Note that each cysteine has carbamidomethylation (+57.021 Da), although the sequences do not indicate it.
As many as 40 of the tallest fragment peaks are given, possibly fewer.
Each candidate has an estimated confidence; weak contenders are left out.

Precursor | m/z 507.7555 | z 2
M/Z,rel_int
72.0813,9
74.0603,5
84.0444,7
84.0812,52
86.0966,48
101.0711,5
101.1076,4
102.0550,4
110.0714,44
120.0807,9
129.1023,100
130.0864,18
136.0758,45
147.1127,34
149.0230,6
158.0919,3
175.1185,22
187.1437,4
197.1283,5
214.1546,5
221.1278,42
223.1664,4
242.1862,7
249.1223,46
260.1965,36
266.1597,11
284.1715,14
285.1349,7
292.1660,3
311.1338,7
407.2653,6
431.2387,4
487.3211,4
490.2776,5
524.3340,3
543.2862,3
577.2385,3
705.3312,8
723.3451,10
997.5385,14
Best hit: YKEYFHK - firm, 99%
Modifications: none; Calculated mass: 1013.4971 Da; Precursor mass error: -0.6 ppm; Explained intensity: 56%; Backbone bonds with an ion: 4 of 6; Observed mass: 1013.496 Da; Residues whose order the peaks leave open: Y1-K2, E3-Y4
Peak annotations:
147.1127	y1
284.1715	y2
431.2387	y3
723.3451	y5
292.1660	b2
129.1023	y1-H2O
130.0864	y1-NH3
266.1597	y2-H2O
705.3312	y5-H2O
577.2385	EYFH internal
84.0444	Imm-E-H2O
84.0812	Imm-K-NH3
101.1076	Imm-K
102.0550	Imm-E
110.0714	Imm-H
120.0807	Imm-F
136.0758	Imm-Y

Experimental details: Species sampled: Schistosoma mansoni. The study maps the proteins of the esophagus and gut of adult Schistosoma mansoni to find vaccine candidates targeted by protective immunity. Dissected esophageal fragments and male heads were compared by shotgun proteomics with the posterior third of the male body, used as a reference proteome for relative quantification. Experimental condition: material: male head; time: adult, 45 days after mouse infection; sex: male. The sample was digested using trypsin.